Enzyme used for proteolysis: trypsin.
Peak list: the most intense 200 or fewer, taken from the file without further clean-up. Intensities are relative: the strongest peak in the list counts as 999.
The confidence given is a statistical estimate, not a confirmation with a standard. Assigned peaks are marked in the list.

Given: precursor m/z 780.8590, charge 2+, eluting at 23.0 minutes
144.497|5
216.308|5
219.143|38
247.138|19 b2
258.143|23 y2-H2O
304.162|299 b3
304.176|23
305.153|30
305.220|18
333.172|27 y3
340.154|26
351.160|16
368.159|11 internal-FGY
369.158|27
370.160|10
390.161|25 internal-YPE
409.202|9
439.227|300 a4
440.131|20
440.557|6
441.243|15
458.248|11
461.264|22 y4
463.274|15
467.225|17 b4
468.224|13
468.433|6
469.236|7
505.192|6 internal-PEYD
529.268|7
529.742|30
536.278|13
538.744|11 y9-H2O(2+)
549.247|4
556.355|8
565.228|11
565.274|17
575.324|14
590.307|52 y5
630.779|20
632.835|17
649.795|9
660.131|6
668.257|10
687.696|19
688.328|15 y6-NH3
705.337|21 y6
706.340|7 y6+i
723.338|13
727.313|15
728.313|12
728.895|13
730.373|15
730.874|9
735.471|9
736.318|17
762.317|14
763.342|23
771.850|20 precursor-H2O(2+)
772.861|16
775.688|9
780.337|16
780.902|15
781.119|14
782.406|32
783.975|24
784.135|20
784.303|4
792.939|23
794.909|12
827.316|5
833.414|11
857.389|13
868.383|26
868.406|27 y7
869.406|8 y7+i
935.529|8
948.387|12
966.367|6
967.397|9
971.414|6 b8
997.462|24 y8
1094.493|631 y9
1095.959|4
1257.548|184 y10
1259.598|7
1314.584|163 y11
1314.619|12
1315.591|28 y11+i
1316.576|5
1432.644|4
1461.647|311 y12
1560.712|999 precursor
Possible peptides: {"VFGYPEYDEKGEK": "very strong"}
Elemental formula: C72H101N15O24; Theoretical neutral mass: 1559.7144 Da; Matched intensity: 78%; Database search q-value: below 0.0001; Order not fixed by the main ion series: G11-K13